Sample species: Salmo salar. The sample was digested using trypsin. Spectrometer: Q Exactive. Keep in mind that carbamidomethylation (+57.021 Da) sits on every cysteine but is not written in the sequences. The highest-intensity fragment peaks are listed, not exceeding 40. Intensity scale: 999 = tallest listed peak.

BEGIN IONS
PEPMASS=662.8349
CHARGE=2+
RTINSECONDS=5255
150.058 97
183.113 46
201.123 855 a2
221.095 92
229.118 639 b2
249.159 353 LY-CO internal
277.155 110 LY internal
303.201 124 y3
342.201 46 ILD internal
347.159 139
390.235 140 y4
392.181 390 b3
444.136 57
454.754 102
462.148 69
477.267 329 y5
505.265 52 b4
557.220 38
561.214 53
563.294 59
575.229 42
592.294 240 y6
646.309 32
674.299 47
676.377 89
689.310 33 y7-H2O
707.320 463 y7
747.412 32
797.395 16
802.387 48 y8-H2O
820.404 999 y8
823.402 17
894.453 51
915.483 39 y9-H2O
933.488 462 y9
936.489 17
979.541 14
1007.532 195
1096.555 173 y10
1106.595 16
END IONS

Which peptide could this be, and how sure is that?
#1 DLYILDDSSGVK (confident, 99%)

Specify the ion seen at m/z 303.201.
Assignment for m/z 303.201: y3, i.e. the last 3 residues (GVK), charge 1+.

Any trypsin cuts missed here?
Zero missed sites.

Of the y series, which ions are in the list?
y3, y4, y5, y6, y7, y8, y9 and y10.

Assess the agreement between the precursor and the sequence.
Compared with the calculated m/z (662.8352), the error amounts to -0.4 ppm.